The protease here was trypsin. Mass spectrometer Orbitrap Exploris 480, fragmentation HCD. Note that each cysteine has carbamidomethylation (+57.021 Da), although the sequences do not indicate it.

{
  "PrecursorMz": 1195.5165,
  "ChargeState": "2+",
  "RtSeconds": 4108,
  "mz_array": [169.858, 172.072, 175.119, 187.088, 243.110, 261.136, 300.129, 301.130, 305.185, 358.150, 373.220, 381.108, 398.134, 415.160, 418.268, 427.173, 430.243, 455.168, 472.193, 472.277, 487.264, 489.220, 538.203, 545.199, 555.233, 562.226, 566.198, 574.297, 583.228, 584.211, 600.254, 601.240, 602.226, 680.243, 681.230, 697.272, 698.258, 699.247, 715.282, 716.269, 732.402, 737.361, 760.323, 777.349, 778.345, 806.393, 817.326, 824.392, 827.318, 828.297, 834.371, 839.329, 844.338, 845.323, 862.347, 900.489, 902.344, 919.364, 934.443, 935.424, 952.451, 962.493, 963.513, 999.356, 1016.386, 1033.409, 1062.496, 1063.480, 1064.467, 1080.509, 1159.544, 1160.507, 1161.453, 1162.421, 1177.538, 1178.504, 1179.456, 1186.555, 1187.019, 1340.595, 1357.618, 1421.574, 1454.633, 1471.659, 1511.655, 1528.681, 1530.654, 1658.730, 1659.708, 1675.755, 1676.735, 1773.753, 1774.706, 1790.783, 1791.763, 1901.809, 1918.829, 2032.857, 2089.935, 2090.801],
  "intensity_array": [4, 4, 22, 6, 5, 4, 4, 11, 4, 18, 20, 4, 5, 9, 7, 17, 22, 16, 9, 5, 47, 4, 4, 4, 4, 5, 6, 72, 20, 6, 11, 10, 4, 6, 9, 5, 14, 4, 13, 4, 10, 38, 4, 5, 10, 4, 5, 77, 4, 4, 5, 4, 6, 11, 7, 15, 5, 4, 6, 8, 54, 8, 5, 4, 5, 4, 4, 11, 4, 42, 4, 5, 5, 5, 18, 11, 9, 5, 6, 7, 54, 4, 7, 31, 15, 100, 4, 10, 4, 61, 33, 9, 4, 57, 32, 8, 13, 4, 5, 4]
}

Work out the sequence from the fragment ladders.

Neutral precursor mass: 2389.018 Da, from m/z 1195.5165 at charge 2+.

Here is the y series, read from the C-terminus and starting from water plus a proton (19.018):
y1 175.119: +156.101 = R
y3 373.220: +198.101 = tentatively P + T, order unknown
y4 430.243: +57.023 = G
y5 487.264: +57.021 = G
y6 574.297: +87.033 = S
y7 737.361: +163.064 = Y
y8 824.392: +87.031 = S
y9 952.451: +128.059 = Q
y10 1080.509: +128.058 = Q
y12 1357.618: +277.109 = tentatively N + Y, order unknown
y13 1471.659: +114.041 = N
y14 1528.681: +57.022 = G
y15 1675.755: +147.074 = F
y16 1790.783: +115.028 = D
y17 1918.829: +128.046 = Q
y18 2032.857: +114.028 = N
MH+ - last y ion: 357.17 = residues not identified by this step

Beginning at a proton (1.007), read the b ions from the N-terminus:
b 301.130: +300.123 = tentatively H + Y, or N + W, order unknown
b 358.150: +57.020 = G
b 472.193: +114.043 = N
b 600.254: +128.061 = Q
b 715.282: +115.028 = D
b 862.347: +147.065 = F
b 919.364: +57.017 = G
b 1033.409: +114.045 = N

That gives [300.123 Da]GNQDFGN[277.109 Da]QQSYSGG[198.101 Da]R; these steps do not settle the rest.

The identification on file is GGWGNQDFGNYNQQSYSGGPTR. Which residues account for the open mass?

Gap 300.123 -> GGW (300.122)
Gap 277.109 -> YN (277.106)
Gap 198.101 -> PT (198.100)
Calculated mass 2389.011 Da; observed 2389.018 Da.

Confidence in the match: 0.99
Ions assigned:
- int GN, 172.072
- y1+, 175.119
- int NQ, 243.110
- int GNQ, 300.129
- b3+, 301.130
- b4+, 358.150
- y3+, 373.220
- int GNQD, 415.160
- y4+, 430.243
- b5-NH3+, 455.168
- b5+, 472.193
- y5+, 487.264
- y6+, 574.297
- b6-NH3+, 583.228
- b6+, 600.254
- b7-H2O+, 697.272
- b7-NH3+, 698.258
- b7+, 715.282
- y7+, 737.361
- y8+, 824.392
- b8-H2O+, 844.338
- b8-NH3+, 845.323
- b8+, 862.347
- b9-NH3+, 902.344
- b9+, 919.364
- y9-H2O+, 934.443
- y9-NH3+, 935.424
- y9+, 952.451
- b10-NH3+, 1016.386
- b10+, 1033.409
- y10-H2O+, 1062.496
- y10-NH3+, 1063.480
- y10+, 1080.509
- y11-NH3+, 1177.538
- b11-NH3+, 1179.456
- y12-NH3+, 1340.595
- y12+, 1357.618
- y13-NH3+, 1454.633
- y13+, 1471.659
- y14-NH3+, 1511.655
- y14+, 1528.681
- y15-NH3+, 1658.730
- y15+, 1675.755
- y16-NH3+, 1773.753
- y16+, 1790.783
- y17-NH3+, 1901.809
- y17+, 1918.829
- y18+, 2032.857